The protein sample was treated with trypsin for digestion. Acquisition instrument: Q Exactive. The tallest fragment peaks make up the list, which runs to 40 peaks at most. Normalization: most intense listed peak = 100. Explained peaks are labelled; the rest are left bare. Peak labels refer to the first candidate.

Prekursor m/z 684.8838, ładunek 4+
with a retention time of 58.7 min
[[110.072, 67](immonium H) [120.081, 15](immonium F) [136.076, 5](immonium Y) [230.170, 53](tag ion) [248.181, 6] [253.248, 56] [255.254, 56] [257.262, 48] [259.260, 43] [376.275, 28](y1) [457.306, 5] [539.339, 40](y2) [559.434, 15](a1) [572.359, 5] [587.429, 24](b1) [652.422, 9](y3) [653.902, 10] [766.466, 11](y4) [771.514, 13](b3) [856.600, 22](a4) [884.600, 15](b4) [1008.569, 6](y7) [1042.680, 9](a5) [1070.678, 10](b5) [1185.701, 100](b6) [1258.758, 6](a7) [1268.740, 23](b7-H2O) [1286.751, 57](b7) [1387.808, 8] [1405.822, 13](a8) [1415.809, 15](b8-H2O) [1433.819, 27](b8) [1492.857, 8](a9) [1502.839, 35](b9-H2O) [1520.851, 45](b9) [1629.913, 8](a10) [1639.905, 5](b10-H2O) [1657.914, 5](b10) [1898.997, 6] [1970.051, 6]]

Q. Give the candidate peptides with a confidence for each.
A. (tmt)-K(tmt)PSIWDTFSHAGNANIYK(tmt) (very high, 99%)

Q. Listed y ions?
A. y1, y2, y3, y4 and y7.

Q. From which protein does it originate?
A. Beta-glucosidase (KIW84_034157, A0A9D5B4T7, Pisum sativum), residues 53 to 70.

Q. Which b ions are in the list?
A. b1, b3, b4, b5, b6, b7, b8, b9 and b10.

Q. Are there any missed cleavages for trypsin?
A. Zero missed sites.